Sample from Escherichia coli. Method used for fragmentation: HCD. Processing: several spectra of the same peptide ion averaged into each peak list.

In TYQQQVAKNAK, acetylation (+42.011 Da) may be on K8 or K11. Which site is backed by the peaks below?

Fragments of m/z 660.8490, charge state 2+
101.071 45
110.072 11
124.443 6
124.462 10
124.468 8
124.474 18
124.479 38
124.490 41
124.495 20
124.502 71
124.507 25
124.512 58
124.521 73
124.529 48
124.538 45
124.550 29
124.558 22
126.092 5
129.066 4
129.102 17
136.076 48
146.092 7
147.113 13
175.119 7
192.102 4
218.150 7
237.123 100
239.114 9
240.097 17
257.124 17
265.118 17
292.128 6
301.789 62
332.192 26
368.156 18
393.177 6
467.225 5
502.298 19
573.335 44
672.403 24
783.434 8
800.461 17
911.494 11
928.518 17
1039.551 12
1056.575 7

y1 at 147.113, y2 at 218.150 and y3 at 332.192 can be matched with the modification on K8, but not with it on K11. The site of modification is K8; the peptide is TYQQQVAK[Acetyl]NAK.

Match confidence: firm, 99%
Labelled peaks:
mz,ion
101.071,imm Q
126.092,imm K(ac)-NH3
129.102,y1-H2O
136.076,imm Y
147.113,y1
218.150,y2
237.123,a2
265.118,b2
332.192,y3
393.177,b3
502.298,y4
573.335,y5
672.403,y6
783.434,y7-NH3
800.461,y7
911.494,y8-NH3
928.518,y8
1039.551,y9-NH3
1056.575,y9